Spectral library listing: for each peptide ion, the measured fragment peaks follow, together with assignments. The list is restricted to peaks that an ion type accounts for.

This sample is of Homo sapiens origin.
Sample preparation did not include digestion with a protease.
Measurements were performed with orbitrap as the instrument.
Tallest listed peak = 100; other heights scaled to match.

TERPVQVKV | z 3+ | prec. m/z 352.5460
<pre>
(84.045;100) imm. E-H2O
(84.081;54) imm. K-NH3
(101.072;24) imm. Q
(101.108;3) imm. K
(118.087;21) y1
(194.103;9) b3++
(203.103;41) a2
(213.087;3) b2-H2O
(228.172;19) y2-H2O
(229.155;9) y2-NH3
(231.099;10) b2
(242.630;4) b4++
(246.182;53) y2
(325.190;6) PVQ internal
(345.253;15) y3
(356.194;7) b6++
(369.188;13) b3-H2O
(387.199;21) b3
(404.758;7) y7-NH3++
(455.299;14) y4-H2O
(456.283;25) y4-NH3
(468.786;15) y8-H2O++
(473.310;8) y4
(481.290;17) RPVQ internal
(482.275;11) ERPV internal
(484.255;4) b4
(565.313;6) b5-H2O
(583.322;26) b5
(669.437;3) y6
(683.389;3) a6
(711.382;19) b6
(782.460;13) a7
(810.451;5) b7
(825.533;56) y7
(937.552;41) y8-NH3
(954.576;100) y8
(1055.625;8) p
</pre>
Posterior probability: 99%